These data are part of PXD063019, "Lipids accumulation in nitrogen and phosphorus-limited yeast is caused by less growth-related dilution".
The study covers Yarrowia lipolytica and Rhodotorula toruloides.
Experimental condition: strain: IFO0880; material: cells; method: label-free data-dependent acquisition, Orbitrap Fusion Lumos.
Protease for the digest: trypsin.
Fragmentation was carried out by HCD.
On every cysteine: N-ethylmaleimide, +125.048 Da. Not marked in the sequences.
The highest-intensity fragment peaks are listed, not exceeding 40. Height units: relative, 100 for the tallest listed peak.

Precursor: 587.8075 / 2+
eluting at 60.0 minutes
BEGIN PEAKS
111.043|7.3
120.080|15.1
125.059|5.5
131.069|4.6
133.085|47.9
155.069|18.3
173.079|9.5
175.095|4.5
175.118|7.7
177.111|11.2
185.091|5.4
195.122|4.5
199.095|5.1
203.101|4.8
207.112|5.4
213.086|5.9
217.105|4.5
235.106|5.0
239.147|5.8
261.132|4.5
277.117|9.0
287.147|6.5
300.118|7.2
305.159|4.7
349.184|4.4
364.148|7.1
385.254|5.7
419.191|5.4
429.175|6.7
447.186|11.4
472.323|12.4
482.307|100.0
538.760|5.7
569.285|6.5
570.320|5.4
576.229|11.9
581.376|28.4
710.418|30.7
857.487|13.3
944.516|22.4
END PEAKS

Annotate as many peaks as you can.
y1+ at 175.118 | y3+ at 385.254 | y4+ at 482.307 | y5+ at 581.376 | y6+ at 710.418 | y7+ at 857.487 | y8+ at 944.516 | b2-H2O+ at 213.086 | b3-H2O+ at 300.118 | b4-H2O+ at 447.186 | b5-H2O+ at 576.229 | a2+ at 203.101 | int(SF-CO) at 207.112 | int(SF) at 235.106 | int(FE) at 277.117 | int(SFE) at 364.148 | Imm-F at 120.080

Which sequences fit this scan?
1. ETSFEVPPLR [99%]

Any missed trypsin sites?
It has none.

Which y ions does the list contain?
y1, y3, y4, y5, y6, y7 and y8.

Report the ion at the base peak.
The signal at m/z 482.307 is annotated y4+: the last 4 residues (PPLR), charge 1+.